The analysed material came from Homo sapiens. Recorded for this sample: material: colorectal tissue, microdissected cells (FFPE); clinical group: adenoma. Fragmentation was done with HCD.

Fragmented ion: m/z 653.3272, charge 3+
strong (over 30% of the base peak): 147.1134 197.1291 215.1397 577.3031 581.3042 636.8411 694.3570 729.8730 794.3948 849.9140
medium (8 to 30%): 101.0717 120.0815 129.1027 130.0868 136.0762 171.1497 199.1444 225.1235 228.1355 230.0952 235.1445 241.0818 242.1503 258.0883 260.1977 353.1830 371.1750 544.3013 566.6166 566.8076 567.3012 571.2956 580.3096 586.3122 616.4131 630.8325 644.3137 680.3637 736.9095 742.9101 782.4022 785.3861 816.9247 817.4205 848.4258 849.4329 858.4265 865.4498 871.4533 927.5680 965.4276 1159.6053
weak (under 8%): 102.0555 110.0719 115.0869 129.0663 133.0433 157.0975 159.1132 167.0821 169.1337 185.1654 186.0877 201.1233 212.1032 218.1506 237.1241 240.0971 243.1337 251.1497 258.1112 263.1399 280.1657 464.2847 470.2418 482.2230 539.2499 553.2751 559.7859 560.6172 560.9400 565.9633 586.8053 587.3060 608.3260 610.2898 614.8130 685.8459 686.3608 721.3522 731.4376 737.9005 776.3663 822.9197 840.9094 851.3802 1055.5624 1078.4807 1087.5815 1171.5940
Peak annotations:
y11(2+) 636.8411
y13(2+) 729.8730
y14(2+) 794.3948
a2 215.1397
y12(2+) 694.3570
y1 147.1134
y15-NH3(2+) 849.9140
y1-H2O 129.1027
b3-H2O 353.1830
immonium Q 101.0717
y8 927.5680
y2 260.1977
y15(2+) 858.4265
b2-H2O 225.1235
y1-NH3 130.0868
y9(2+) 544.3013
y14-H2O(2+) 785.3861
y15-H2O(2+) 849.4329
y5 616.4131
b4-H2O 482.2230
a1 102.0555
b2 243.1337
y9 1087.5815
immonium C(cam) 133.0433
y13-NH3(2+) 721.3522
y8(2+) 464.2847
y6 731.4376
y12-NH3(2+) 685.8459
y10(2+) 608.3260
Peptide call: ELQEADGQC(cam)PVDRSLLK
Confidence: 0.99
Mods: carbamidomethylation on C9
Calculated monoisotopic mass: 1956.9575 Da
Explained intensity: 40%
Measured neutral mass: 1956.960 Da
Order not fixed by the main ion series: E1-L2, P10-V11, R13-L15